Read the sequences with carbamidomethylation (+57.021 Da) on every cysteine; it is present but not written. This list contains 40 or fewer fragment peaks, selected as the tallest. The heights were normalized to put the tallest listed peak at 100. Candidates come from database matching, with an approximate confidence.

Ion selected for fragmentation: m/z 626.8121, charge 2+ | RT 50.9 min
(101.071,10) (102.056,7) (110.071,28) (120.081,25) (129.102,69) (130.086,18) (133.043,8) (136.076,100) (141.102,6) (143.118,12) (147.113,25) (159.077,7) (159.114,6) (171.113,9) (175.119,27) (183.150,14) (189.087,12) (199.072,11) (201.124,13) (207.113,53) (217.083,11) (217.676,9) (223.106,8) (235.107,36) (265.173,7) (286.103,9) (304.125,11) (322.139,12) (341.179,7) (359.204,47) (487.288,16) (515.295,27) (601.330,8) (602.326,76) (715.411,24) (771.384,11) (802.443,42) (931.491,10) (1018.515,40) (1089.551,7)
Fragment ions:
y1	175.119
y3	359.204
y5	515.295
y6	602.326
y7	715.411
y8	802.443
y9	931.491
y10	1018.515
y11	1089.551
b2	235.107
b3	322.139
a2	207.113
int. AS	159.077
int. SQ[Deamidated]-CO	189.087
int. SQ[Deamidated]-H2O	199.072
int. SI	201.124
int. SQ[Deamidated]	217.083
immonium Y	136.076
Leading candidate: YASQ[Deamidated]SISGVPSR 99%
Mods: deamidation on Q4 | Molecular formula: C53H85N15O20 | Calculated mass: 1251.6095 Da | Intensity explained: 63% | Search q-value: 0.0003 | Neutral mass: 1251.610 Da | Residues whose order the peaks leave open: G8-V9, P10-S11

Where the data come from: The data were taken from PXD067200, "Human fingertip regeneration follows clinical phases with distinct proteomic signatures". Sample source (organism): Homo sapiens. Sample conditions: material: wound fluid; clinical group: fingertip amputation wound; treatment: silicone finger cap. The protein sample was treated with trypsin for digestion. What were the spectra measured on? Q Exactive HF.